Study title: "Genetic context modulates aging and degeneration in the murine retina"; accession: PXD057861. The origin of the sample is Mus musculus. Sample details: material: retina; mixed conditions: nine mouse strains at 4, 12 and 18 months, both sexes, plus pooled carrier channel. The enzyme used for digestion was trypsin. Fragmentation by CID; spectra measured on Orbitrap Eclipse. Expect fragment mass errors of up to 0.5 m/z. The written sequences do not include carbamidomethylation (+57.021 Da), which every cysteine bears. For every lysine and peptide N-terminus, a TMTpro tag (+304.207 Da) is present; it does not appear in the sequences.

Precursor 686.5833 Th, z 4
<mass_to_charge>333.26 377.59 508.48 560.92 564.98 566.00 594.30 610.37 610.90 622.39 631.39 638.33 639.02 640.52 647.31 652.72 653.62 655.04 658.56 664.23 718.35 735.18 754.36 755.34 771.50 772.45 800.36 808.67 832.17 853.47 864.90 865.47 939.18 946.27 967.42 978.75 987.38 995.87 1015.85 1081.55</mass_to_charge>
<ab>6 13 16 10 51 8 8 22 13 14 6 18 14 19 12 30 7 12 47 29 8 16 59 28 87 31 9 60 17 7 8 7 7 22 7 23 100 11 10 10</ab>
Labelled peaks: y16++ = 987.38, b4 = 771.50, y13++ = 808.67, y6 = 754.36, b7++ = 564.98, b4 iso1 = 772.45, y6 iso1 = 755.34, b13++ = 946.27, b3 = 640.52, b11++ = 832.17, y12++ = 735.18, b6++ = 508.48, b3-H2O = 622.39, y11++ = 655.04, b14++ = 995.87, y9 = 1081.55, y14++ = 864.90, y5 = 594.30, y7 = 853.47, y8 = 967.42, y3 = 333.26
Peptide call: FSTMPFLFCNINNVCNFASR, near certain, 99%
Calculated mass: 2742.3041 Da
Matched intensity: 67%
Backbone bonds with an ion: 12 of 19
Protein: Collagen alpha-1(IV) chain (Col4a1, P02463)
Protein positions: 1497-1516
Organism: Mus musculus